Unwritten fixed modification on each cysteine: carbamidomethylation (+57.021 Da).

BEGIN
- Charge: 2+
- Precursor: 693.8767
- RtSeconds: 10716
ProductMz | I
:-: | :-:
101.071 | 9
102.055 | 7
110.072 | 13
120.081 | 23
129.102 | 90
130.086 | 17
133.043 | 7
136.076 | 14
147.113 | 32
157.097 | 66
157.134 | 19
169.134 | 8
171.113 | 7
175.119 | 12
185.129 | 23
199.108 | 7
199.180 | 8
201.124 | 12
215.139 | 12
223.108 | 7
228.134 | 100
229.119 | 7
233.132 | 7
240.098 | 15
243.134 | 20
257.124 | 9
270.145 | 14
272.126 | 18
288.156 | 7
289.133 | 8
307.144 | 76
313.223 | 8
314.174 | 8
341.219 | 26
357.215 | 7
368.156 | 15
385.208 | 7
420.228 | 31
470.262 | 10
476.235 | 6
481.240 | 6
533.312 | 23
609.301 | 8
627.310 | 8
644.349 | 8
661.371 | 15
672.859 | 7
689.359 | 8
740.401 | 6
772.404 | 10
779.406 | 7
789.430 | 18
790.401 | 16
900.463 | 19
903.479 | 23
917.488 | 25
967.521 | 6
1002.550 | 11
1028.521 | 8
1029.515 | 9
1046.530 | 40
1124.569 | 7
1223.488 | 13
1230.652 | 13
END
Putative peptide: (+43.01)-LALEQQQLICK
Confidence in the match: confident
Other candidates: none in contention
Modifications: carbamylation on the N-terminus
Chemical formula: C59H103N17O19S
Calculated monoisotopic mass: 1385.7337 Da
Error: +3.7 ppm
Backbone bonds with an ion: 10 of 10
Species: Homo sapiens
Order taken from the database: none
Ion assignments:
y1 147.11
y2 307.14
y3 420.23
y4 533.31
y5 661.37
y6 789.43
y7 917.49
y8 1046.53
y10 1230.65
b1 157.10
b2 228.13
b3 341.22
b4 470.26
b8 967.52
y1-NH3 130.09
y2-H2O 289.13
y5-NH3 644.35
y6-NH3 772.40
y7-NH3 900.46
y8-H2O 1028.52
a1 129.10
a3 313.22
internal-AL-CO 157.13
internal-AL 185.13
internal-LE-CO 215.14
internal-LE 243.13
internal-QQ 257.12
internal-ALE 314.17
imm. Q 101.07
imm. E 102.06
imm. C(cam) 133.04
y8-H2O iso1 1029.52

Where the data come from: Sample from Homo sapiens. The sample: material: cell line; strain: SNU119. Digestion of the proteins employed trypsin. Which fragmentation method? HCD.